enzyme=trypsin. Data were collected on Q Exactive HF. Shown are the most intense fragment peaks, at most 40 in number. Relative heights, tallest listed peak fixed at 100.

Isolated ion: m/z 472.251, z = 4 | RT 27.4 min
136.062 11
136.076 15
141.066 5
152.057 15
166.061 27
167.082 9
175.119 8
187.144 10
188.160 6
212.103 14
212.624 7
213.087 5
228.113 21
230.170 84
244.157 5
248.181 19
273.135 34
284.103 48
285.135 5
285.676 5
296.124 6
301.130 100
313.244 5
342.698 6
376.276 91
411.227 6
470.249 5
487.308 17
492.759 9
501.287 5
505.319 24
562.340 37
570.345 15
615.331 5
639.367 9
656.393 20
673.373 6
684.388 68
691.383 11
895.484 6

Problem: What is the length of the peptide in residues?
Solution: The peptide has 12 residues.

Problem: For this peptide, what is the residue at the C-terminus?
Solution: Lysine, K.

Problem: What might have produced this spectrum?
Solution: YHPDK(tmt)NPNEGEK(tmt)
Match confidence: confident

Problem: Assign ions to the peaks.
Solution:
376.28 y(1)
505.32 y(2)
562.34 y(3)
691.38 y(4)
301.13 b(2)
492.76 b(6)^2
487.31 y(2)-H2O
244.16 y(2)-H2O^2
673.37 y(4)-H2O
273.14 a(2)
212.10 internal NP
213.09 internal PD
570.35 internal PDK(tmt)
684.39 internal PDK(tmt)N
895.48 internal PDK(tmt)NPN
136.08 imm Y
230.17 tag ion

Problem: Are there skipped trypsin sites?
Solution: Count: 1. Location: after K5.

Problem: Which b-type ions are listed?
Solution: b2 and b6.

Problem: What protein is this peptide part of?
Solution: DnaJ homolog subfamily A member 1 (Dnaja1, P63037), residues 33 to 44.

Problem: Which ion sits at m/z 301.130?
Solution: m/z: 301.130 | Ion: b(2) | Description: the first 2 residues (YH), charge 1+